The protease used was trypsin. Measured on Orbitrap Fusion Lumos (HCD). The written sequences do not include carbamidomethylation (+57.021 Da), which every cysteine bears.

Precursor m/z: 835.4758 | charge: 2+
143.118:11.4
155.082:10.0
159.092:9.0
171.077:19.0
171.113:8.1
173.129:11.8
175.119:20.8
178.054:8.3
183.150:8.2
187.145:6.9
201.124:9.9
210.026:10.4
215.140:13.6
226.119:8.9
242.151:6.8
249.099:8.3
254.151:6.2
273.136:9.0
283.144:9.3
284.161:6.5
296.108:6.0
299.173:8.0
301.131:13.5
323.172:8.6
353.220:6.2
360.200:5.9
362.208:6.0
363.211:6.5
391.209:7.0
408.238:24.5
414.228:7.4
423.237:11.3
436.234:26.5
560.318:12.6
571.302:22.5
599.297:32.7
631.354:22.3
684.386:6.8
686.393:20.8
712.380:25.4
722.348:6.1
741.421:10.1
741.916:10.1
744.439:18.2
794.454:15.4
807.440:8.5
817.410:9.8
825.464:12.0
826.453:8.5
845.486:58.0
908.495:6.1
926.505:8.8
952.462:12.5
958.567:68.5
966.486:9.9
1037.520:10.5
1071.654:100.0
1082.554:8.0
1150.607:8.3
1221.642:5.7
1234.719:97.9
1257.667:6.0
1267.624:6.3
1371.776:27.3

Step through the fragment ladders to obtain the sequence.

For the precursor at m/z 835.4758 in charge state 2+, the neutral mass is 1668.937 Da.

From a start of water plus a proton (19.018), the y ions read from the C-terminal end:
y1 175.119: +156.101 = R
y3 360.200: +185.081 = a gap that fits A + N, or G + Q (order open)
y5 560.318: +200.118 = a gap that fits L/I + S, or T + V (order open)
y6 631.354: +71.036 = A
y7 744.439: +113.085 = L/I
y8 845.486: +101.047 = T
y9 958.567: +113.081 = L/I
y10 1071.654: +113.087 = L/I
y11 1234.719: +163.065 = Y
y12 1371.776: +137.057 = H
From the end of the y ladder to the whole peptide (MH+): 298.17 = residues left unassigned

b-ion ladder, read starting at the N-terminus, from a single proton (1.007):
b2 171.113: +170.106 = a gap that fits A + V, or G + L/I (order open)
b3 299.173: +128.060 = Q
b4 436.234: +137.061 = H
b5 599.297: +163.063 = Y
b6 712.380: +113.083 = L/I
b7 825.464: +113.084 = L/I
b8 926.505: +101.041 = T

So far the sequence reads (170.106 Da)QHYLLTLA(200.118 Da)(185.081 Da)R, with masses in place of the unread parts. L stands for leucine or isoleucine, which have the same mass.

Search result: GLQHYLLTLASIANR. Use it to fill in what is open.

Gap 170.106 -> GL (170.106)
Gap 200.118 -> SI (200.116)
Gap 185.081 -> AN (185.080)
Its calculated mass is 1668.931 Da, and the precursor gives 1668.937.

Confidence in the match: 0.99
Peak assignments:
- 1071.654: y10
- 1234.719: y11
- 958.567: y9
- 845.486: y8
- 599.297: b5
- 1371.776: y12
- 436.234: b4
- 712.380: b6
- 408.238: a4
- 571.302: a5
- 631.354: y6
- 175.119: y1
- 686.393: y12^2
- 744.439: y7
- 215.140: internal LT
- 301.131: internal HY
- 560.318: y5
- 825.464: b7
- 173.129: internal SI-CO
- 143.118: a2
- 741.916: y13-NH3^2
- 741.421: y13-H2O^2
- 201.124: internal SI
- 273.136: internal HY-CO
- 926.505: b8
- 171.113: b2
- 299.173: b3
- 187.145: internal LT-CO
- 684.386: a6
- 242.151: internal LQ
- 908.495: b8-H2O
- 360.200: y3
Likely interfering peptide: SYTVAIAGYALAQMGR (2+, m/z 836.43): y9 966.486, y10 1037.520, y11 1150.607, y12 1221.642